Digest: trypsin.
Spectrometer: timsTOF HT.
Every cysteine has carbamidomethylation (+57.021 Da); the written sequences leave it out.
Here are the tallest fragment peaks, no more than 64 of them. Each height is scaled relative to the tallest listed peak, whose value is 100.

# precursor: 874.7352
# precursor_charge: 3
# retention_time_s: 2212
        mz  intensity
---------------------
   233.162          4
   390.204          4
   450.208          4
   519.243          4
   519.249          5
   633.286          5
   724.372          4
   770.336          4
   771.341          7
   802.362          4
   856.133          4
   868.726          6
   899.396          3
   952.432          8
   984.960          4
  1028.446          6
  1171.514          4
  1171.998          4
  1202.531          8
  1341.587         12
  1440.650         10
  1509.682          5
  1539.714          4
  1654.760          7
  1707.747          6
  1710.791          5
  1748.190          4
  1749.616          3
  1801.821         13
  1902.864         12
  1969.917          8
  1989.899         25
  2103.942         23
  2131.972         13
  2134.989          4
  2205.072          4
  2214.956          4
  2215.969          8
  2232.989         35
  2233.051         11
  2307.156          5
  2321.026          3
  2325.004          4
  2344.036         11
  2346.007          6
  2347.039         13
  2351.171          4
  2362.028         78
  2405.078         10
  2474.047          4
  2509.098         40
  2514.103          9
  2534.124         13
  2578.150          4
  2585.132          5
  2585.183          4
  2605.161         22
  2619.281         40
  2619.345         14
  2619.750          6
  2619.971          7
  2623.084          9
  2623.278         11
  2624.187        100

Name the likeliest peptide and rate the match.
IFEENSTFDVVHYDSDKSYNGR, probability 99%

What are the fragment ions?
y6 at 724.372; y11 at 1341.587; y12 at 1440.650; y13 at 1539.714; y14 at 1654.760; y15 at 1801.821; y16 at 1902.864; y17 at 1989.899; y18 at 2103.942; y19 at 2232.989; y20 at 2362.028; y21 at 2509.098; b3 at 390.204; b4 at 519.243; b5 at 633.286; y19-H2O at 2214.956; y19-NH3 at 2215.969; y20-H2O at 2344.036; a2 at 233.162; p-H2O+++ at 868.726

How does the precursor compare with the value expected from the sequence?
Theoretical m/z = 874.7296, thus error = +6.4 ppm.

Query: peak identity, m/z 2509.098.
Ion: y21. m/z: 2509.098. Corresponds to the last 21 residues (FEENSTFDVVHYDSDKSYNGR), charge 1+.